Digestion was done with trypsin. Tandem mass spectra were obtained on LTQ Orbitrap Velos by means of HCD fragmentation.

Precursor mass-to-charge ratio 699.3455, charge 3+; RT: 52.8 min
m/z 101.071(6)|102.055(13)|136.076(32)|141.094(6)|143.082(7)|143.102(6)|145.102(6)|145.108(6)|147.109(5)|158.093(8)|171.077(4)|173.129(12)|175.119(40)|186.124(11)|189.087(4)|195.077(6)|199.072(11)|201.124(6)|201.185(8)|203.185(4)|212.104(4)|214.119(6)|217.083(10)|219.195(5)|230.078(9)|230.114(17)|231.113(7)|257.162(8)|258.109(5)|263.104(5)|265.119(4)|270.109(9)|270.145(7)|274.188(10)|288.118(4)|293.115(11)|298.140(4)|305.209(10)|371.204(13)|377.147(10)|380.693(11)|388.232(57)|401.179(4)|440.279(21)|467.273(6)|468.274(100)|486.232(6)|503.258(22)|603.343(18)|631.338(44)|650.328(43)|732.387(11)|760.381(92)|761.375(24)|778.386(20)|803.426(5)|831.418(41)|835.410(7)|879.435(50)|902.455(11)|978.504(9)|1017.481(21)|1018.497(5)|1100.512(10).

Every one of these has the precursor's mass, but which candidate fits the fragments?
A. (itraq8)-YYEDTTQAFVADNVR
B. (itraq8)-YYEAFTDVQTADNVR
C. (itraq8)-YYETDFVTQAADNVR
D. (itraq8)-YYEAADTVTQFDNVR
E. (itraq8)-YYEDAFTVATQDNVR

Answer: D ((itraq8)-YYEAADTVTQFDNVR). b and y ions that find a matching peak: 7 for A, 12 for B, 7 for C, 14 for D and 10 for E.

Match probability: 99%
Peak assignments:
imm. Q: 101.071
imm. E: 102.055
imm. Y: 136.076
int. AA: 143.082
y1-NH3: 158.093
int. TV-CO: 173.129
y1: 175.119
int. NV-CO: 186.124
int. DT-CO: 189.087
int. DT-H2O: 199.072
int. TV: 201.124
int. TQ-H2O: 212.104
int. NV: 214.119
int. DT: 217.083
int. DN: 230.078
int. TQ: 230.114
y2-NH3: 257.162
int. AAD: 258.109
int. FD: 263.104
int. YE-CO: 265.119
int. ADT-H2O: 270.109
y2: 274.188
int. ADT: 288.118
int. YE: 293.115
intact tag: 305.209
y3-NH3: 371.204
int. FDN: 377.147
y6-H2O++: 380.693
y3: 388.232
a1: 440.279
b1: 468.274
y4-NH3: 486.232
y4: 503.258
a2: 603.343
b2: 631.338
y5: 650.328
a3: 732.387
b3: 760.381
b3 13C: 761.375
y6: 778.386
a4: 803.426
b4: 831.418
y7: 879.435
b5: 902.455
y8: 978.504
b6: 1017.481
b6 13C: 1018.497
b7-H2O: 1100.512